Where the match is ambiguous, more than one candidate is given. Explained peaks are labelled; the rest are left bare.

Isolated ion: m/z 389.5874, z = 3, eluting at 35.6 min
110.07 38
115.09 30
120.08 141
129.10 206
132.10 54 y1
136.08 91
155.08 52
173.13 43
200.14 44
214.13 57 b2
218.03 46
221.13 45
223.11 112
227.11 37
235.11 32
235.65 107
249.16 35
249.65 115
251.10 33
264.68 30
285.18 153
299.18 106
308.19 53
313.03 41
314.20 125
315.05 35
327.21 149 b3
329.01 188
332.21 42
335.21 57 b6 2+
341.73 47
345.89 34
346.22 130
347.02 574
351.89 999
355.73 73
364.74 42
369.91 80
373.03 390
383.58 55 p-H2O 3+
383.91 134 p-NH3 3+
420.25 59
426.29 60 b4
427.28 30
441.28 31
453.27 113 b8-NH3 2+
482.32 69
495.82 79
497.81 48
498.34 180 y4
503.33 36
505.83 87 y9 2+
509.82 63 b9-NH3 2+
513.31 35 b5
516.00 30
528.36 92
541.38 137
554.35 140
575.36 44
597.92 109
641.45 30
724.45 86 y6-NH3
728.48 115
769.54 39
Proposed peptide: RGIVSRPRLL
ID confidence: almost certain, 99%
Error: -0.3 ppm
Bond coverage: 7 of 9
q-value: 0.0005
Protein's organism: Homo sapiens
Observed mass: 1165.740 Da
Residues whose order the peaks leave open: P7-L9

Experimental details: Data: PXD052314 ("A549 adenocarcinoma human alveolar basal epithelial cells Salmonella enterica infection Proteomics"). The study's record names Escherichia coli and Homo sapiens. Sample details: strain: A549; material: cells. Protease: none. The measurements used Orbitrap Exploris 480 as the mass spectrometer and HCD for fragmentation.